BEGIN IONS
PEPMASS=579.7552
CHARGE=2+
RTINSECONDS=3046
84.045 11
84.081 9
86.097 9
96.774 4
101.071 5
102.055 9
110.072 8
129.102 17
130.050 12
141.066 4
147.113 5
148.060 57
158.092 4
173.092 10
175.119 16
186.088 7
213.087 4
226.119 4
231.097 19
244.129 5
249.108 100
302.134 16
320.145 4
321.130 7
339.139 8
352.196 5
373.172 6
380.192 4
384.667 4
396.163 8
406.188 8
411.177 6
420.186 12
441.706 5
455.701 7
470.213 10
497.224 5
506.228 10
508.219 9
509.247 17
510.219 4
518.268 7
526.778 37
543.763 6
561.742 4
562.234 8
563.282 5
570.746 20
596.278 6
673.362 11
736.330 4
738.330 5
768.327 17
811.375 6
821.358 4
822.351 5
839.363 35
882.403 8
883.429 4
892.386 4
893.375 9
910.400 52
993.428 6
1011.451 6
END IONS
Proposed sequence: SNHGLSGDAATE
Chance of being right: 99%
Chemical formula: C45H71N15O21
Mass error: +0.8 ppm
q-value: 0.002
Neutral mass: 1157.496 Da
Cleavage: one end was not made by the enzyme
Residues the ladder does not order: S1-H3, G7-D8
Peaks accounted for:
84.045  immonium E-H2O
86.097  immonium L/I
102.055  immonium E
110.072  immonium H
130.050  y1-H2O
148.060  y1
173.092  internal-AT
226.119  internal-AAT-H2O
231.097  y2-H2O
244.129  internal-AAT
249.108  y2
302.134  y3-H2O
320.145  y3
321.130  b3-H2O
339.139  b3
373.172  y4-H2O
384.667  b8^2+
396.163  b4
411.177  b9-H2O^2+
420.186  b9^2+
455.701  b10^2+
470.213  y10-H2O^2+
497.224  b11-H2O^2+
506.228  b11^2+
509.247  b5
570.746  prec-H2O^2+
596.278  b6
768.327  b8
821.358  b9-H2O
839.363  b9
882.403  a10
892.386  b10-H2O
893.375  b10-NH3
910.400  b10
993.428  b11-H2O
1011.451  b11

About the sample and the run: Digestion was done with trypsin. How were the spectra acquired? On Q Exactive, using HCD.